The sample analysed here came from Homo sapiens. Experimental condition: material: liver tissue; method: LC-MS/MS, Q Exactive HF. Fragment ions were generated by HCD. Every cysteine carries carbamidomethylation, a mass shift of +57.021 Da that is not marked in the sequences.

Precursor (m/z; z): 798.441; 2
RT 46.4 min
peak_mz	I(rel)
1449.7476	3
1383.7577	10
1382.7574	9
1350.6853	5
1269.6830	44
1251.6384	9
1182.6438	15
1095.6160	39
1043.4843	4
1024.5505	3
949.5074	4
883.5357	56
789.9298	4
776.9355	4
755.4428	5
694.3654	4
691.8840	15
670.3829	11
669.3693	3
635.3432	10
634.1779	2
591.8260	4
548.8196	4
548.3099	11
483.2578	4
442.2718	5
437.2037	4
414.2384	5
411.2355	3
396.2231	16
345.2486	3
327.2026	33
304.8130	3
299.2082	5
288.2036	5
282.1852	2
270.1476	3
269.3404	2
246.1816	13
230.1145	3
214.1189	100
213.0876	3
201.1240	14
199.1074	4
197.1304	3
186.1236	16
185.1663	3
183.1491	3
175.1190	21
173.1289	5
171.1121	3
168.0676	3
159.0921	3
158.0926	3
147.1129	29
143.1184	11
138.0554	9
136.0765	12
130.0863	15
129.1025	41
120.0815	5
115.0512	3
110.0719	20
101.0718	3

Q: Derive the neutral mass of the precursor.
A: The value is 1594.867 Da, the product of (m/z − 1.00728) and 2.

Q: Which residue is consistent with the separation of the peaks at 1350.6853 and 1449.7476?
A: The gap equals 99.0623 and corresponds to valine (V), which has a residue mass of 99.0684.

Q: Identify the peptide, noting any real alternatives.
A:
#1 (carb)-AVISSPDPVRGEVVK (99%)

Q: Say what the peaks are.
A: 214.1189: b2, 883.5357: y8, 1269.6830: y12, 129.1025: y1-H2O, 1095.6160: y10, 327.2026: b3, 147.1129: y1, 186.1236: a2, 396.2231: b4-H2O, 691.8840: y13^2+, 130.0863: y1-NH3, 1182.6438: y11, 201.1240: internal IS, 246.1816: y2, 670.3829: y6-NH3, 548.3099: y10^2+, 1383.7577: y13 isotope, 635.3432: y12^2+, 1251.6384: b12, 1382.7574: y13, 173.1289: internal IS-CO, 299.2082: a3, 442.2718: y8^2+, 1350.6853: b13, 414.2384: b4, 591.8260: y11^2+, 789.9298: precursor-NH3^2+, 483.2578: b5-H2O, 115.0512: b1, 1449.7476: b14, 213.0876: internal PD, 197.1304: internal PV, 345.2486: y3

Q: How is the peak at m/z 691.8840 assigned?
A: The peak at m/z 691.8840 comes from y13^2+, that is, the last 13 residues (ISSPDPVRGEVVK), charge 2+.

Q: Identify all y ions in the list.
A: y1, y2, y3, y8, y10, y11, y12 and y13.

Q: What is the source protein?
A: Acyl-coenzyme A synthetase ACSM2A, mitochondrial (ACSM2A, Q08AH3), residues 492 to 506; the same sequence is also encoded elsewhere (other genes: 1).

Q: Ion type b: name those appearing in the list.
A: b1, b2, b3, b4, b12, b13 and b14.